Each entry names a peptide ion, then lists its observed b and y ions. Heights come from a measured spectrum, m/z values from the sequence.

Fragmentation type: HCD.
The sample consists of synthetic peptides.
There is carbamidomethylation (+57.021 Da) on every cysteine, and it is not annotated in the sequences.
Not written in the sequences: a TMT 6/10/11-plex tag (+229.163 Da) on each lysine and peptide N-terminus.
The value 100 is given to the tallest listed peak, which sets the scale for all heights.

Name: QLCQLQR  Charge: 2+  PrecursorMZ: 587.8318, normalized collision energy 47
175.119 <100> (y1)
358.229 <92> (b1)
471.313 <63> (b2)
631.344 <41> (b3)
759.402 <37> (b4)
704.351 <13> (y5)
303.178 <12> (y2)
817.435 <11> (y6)
416.262 <8> (y3)
544.320 <6> (y4)
872.486 <5> (b5)

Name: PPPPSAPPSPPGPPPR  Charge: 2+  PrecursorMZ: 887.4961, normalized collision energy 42
998.542 <100> (y10)
717.404 <92> (y7)
1447.769 <84> (y15)
1350.716 <53> (y14)
466.277 <52> (y4)
327.223 <49> (b1)
776.450 <44> (b6)
1253.664 <42> (y13)
499.775 <24> (y10^2)
675.862 <21> (y14^2)
705.413 <21> (b5)
901.489 <21> (y9)
1069.579 <20> (y11)
424.276 <19> (b2)
175.119 <17> (y1)
620.352 <15> (y6)
1156.611 <14> (y12)
369.224 <12> (y3)
523.299 <10> (y5)
272.172 <7> (y2)
804.436 <7> (y8)
1057.588 <7> (b9)
451.248 <4> (y9^2)
724.388 <4> (y15^2)
627.336 <3> (y13^2)

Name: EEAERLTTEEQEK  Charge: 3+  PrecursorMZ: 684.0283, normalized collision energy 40
376.276 <100> (y1)
505.318 <70> (y2)
488.255 <67> (b2)
559.292 <67> (b3)
688.335 <67> (b4)
762.419 <65> (y4)
633.377 <63> (y3)
359.213 <46> (b1)
992.510 <44> (y6)
422.722 <43> (b5^2)
1093.557 <39> (y7)
837.905 <37> (b12^2)
891.462 <37> (y5)
709.354 <35> (b10^2)
846.436 <35> (y12^2)
644.833 <33> (b9^2)
773.383 <31> (b11^2)
781.915 <30> (y11^2)
1206.641 <28> (y8)
681.875 <24> (y9^2)
1288.658 <11> (b9)
1417.701 <11> (b10)
746.396 <9> (y10^2)
844.436 <7> (b5)
1674.802 <7> (b12)
479.264 <6> (b6^2)
580.311 <6> (b8^2)
1058.568 <6> (b7)
1545.759 <6> (b11)
529.788 <4> (b7^2)
317.192 <2> (y3^2)

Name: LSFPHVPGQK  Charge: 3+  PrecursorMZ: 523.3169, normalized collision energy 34
658.409 <100> (y4)
406.237 <80> (b5^2)
577.355 <65> (b3)
329.708 <33> (y4^2)
561.356 <16> (y3)
811.466 <13> (b5)
674.407 <10> (b4)
376.276 <9> (y1)
455.771 <8> (b6^2)
504.334 <6> (y2)
430.286 <4> (b2)
910.535 <4> (b6)
379.242 <3> (y5^2)
757.477 <3> (y5)
343.254 <1> (b1)

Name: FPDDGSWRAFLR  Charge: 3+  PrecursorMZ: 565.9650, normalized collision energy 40
496.775 <100> (y8^2)
175.119 <60> (y1)
377.239 <54> (b1)
554.288 <38> (y9^2)
506.309 <37> (y4)
589.318 <35> (b3)
704.345 <35> (b4)
660.328 <29> (y11^2)
761.367 <18> (b5)
435.271 <11> (y3)
595.793 <11> (b8^2)
848.399 <11> (b6)
704.846 <9> (b10^2)
288.203 <7> (y2)
631.312 <7> (b9^2)
424.748 <4> (y6^2)
331.708 <2> (y5^2)
468.264 <2> (y7^2)
474.291 <2> (b2)
611.802 <2> (y10^2)
992.542 <2> (y8)
1034.478 <2> (b7)
1319.649 <1> (y11)

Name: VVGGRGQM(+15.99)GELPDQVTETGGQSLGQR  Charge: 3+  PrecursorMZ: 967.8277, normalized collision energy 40
1133.555 <100> (y11)
903.464 <83> (y9)
1360.682 <54> (y13)
329.239 <53> (b1)
802.417 <51> (y8)
1032.507 <46> (y10)
175.119 <40> (y1)
1232.623 <35> (y12)
1572.761 <35> (y15)
771.401 <29> (b13^2)
608.819 <28> (b10^2)
360.199 <18> (y3)
560.315 <17> (y5)
745.395 <15> (y7)
473.283 <14> (y4)
835.430 <14> (b14^2)
665.361 <12> (b11^2)
1475.708 <12> (y14)
349.729 <10> (b5^2)
378.240 <8> (b6^2)
485.328 <8> (b3)
542.350 <8> (b4)
1216.631 <8> (b10)
442.269 <7> (b7^2)
1685.845 <7> (y16)
688.374 <6> (y6)
698.451 <6> (b5)
303.178 <4> (y2)
755.473 <4> (b6)
883.531 <4> (b7)
884.964 <4> (b15^2)
935.488 <3> (b16^2)
1329.715 <3> (b11)
1871.909 <3> (y18)
515.787 <1> (b8^2)
786.884 <1> (y15^2)
843.426 <1> (y16^2)
1000.009 <1> (b17^2)
1171.584 <1> (b21^2)